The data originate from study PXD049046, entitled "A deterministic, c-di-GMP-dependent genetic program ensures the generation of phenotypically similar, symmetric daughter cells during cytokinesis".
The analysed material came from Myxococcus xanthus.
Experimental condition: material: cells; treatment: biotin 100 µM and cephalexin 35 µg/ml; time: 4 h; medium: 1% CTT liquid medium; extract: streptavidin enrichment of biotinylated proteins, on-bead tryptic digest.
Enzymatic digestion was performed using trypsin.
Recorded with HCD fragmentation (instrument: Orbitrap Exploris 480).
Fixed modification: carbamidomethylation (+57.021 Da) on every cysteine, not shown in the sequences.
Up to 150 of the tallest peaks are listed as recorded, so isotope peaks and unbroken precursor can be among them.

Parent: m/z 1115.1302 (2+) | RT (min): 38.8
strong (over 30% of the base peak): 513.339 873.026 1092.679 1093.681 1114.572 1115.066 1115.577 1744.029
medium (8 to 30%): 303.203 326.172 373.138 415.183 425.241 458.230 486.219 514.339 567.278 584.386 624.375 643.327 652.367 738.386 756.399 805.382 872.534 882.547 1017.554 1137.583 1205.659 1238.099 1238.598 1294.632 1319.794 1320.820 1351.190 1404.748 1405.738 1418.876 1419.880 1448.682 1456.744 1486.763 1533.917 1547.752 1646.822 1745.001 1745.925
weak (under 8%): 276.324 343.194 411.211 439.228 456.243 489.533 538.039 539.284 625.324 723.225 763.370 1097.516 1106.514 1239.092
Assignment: DIEGAPIDVNLPIGQLAPIVGK (confidence 99%)
Elemental formula: C101H169N25O31
Error: +1.9 ppm
Bonds covered: 11 of 21
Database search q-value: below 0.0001
Protein match: Lipoprotein (MXAN_4747, Q1D364)
Protein positions: 161-182
Labelled peaks: 303.20 is y3; 513.34 is y5; 584.39 is y6; 882.55 is y9; 1092.68 is y11; 1319.79 is y13; 1418.88 is y14; 1533.92 is y15; 1744.03 is y17; 872.53 is y17 2+; 415.18 is b4; 486.22 is b5; 1137.58 is b11; 1404.75 is b14; 326.17 is int PID; 425.24 is int PIDV; 539.28 is int PIDVN; 652.37 is int PIDVNL; 514.34 is y5 isotope; 1093.68 is y11 isotope; 1419.88 is y14 isotope